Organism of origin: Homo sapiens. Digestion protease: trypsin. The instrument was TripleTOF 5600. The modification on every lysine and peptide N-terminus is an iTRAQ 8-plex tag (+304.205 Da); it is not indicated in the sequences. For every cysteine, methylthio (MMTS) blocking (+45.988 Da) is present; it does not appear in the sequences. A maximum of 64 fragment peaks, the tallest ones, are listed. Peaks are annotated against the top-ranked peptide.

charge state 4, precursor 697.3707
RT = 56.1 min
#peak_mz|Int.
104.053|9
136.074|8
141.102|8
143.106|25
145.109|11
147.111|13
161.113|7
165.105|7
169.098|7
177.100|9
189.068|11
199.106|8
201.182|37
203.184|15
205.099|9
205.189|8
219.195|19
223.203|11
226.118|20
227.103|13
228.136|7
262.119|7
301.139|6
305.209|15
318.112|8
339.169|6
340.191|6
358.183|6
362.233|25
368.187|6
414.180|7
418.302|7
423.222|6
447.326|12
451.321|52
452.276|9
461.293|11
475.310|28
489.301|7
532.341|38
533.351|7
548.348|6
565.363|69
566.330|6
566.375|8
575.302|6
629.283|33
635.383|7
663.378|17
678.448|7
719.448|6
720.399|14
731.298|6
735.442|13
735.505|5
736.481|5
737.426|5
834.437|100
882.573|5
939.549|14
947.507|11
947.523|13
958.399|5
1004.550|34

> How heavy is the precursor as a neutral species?
By the relation M = (m/z − 1.00728) × 4, M is 2785.454 Da.

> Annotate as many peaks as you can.
y(1) +K: 451.321
y(2) +N: 565.363
y(3) +I: 678.448
y(6) +GFG: 939.549
b(1) +G: 362.233
b(2) +I: 475.310
b(3) +G: 532.341
b(4) +M: 663.378
b(5) +G: 720.399
b(6) +N: 834.437
b(7) +I: 947.523
b(8) +G: 1004.550
a(2): 447.326
a(4): 635.383
int(PA-CO): 141.102
int(PA): 169.098
int(GM): 189.068
int(GPA): 226.118
int(NI): 228.136
int(GFG): 262.119
int(GME): 318.112
int(PAGMG): 414.180
imm(M): 104.053

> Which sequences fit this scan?
#1 GIGMGNIGPAGMGMEGIGFGINK (0.99)